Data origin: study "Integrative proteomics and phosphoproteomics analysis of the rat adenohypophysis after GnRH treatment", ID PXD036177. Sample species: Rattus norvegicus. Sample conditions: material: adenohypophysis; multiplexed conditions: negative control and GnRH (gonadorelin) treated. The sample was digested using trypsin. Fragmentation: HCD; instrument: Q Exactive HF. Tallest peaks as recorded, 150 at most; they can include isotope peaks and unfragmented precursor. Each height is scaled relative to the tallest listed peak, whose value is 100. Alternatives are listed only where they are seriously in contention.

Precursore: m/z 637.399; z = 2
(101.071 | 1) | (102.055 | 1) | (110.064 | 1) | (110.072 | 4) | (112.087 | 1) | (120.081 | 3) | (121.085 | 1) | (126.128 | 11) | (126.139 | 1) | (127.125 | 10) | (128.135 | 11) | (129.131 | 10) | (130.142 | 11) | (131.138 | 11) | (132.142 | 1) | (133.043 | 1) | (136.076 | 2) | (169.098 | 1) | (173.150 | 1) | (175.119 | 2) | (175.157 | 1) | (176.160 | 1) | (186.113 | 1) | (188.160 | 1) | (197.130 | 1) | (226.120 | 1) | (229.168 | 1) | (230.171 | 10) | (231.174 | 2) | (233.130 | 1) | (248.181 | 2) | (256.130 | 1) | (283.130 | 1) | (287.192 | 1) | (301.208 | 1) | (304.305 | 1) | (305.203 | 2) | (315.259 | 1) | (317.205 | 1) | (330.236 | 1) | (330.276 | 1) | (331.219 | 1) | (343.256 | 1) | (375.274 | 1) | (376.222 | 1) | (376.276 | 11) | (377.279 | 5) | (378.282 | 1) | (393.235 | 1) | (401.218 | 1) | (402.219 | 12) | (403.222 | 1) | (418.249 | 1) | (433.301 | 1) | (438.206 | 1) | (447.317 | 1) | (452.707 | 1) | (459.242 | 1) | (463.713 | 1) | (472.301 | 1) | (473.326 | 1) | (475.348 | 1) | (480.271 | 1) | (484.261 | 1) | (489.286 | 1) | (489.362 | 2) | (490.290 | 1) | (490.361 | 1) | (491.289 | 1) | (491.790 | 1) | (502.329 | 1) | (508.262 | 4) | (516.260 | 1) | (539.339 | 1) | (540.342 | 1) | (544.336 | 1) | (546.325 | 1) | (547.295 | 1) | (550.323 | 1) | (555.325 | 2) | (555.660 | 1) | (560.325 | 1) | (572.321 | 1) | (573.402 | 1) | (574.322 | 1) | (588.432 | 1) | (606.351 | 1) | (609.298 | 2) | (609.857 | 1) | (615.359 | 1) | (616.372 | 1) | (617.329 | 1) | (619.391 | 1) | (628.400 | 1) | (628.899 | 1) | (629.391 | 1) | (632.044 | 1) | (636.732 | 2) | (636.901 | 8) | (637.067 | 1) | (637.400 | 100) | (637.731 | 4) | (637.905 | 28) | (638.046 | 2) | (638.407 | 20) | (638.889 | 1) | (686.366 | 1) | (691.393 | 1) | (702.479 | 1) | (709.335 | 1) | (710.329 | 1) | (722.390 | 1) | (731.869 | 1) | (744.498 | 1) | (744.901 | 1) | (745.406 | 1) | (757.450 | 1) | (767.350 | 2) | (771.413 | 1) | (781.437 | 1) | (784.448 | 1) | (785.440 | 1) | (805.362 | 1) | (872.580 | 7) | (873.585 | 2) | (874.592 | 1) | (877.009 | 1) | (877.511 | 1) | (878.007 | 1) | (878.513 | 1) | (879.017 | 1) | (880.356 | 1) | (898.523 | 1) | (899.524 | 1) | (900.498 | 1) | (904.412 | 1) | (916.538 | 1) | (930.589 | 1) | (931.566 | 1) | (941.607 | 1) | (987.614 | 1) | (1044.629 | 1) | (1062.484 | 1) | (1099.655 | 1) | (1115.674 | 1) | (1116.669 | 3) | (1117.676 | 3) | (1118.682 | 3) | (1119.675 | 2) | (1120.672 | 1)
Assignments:
| m/z | ion |
|---|---|
| 376.276 | y1 +K[+229.1629] |
| 489.362 | y2 +L |
| 588.432 | y3 +V |
| 702.479 | y4 +N |
| 872.580 | y6 +GI |
| 987.614 | y7 +N[+0.9840] |
| 287.192 | b1 +[+229.1629]-G |
| 402.219 | b2 +N[+0.9840] |
| 459.242 | b3 +G |
| 572.321 | b4 +I |
| 686.366 | b5 +N |
| 785.440 | b6 +V |
| 898.523 | b7 +L |
| 628.400 | precursor-H2O++ |
| 637.400 | precursor++ |
| 230.171 | tag ion |
| 126.128 | reporter ion |
| 127.125 | reporter ion |
| 128.135 | reporter ion |
| 129.131 | reporter ion |
| 130.142 | reporter ion |
| 131.138 | reporter ion |
| 132.142 | reporter ion isotope |
| 231.174 | tag ion isotope |
| 377.279 | y1 isotope |
| 378.282 | y1 2nd isotope |
| 403.222 | b2 isotope |
| 490.361 | y2 isotope |
| 628.899 | precursor-H2O++ isotope |
| 637.905 | precursor++ isotope |
| 638.407 | precursor++ 2nd isotope |
| 873.585 | y6 isotope |
| 874.592 | y6 2nd isotope |
| 899.524 | b7 isotope |
Candidates:
#1 [+229.1629]-GN[+0.9840]GINVLK[+229.1629]	50%
#2 [+229.1629]-GN[+0.9840]GINVIK[+229.1629]	50%
Observed mass: 1272.783 Da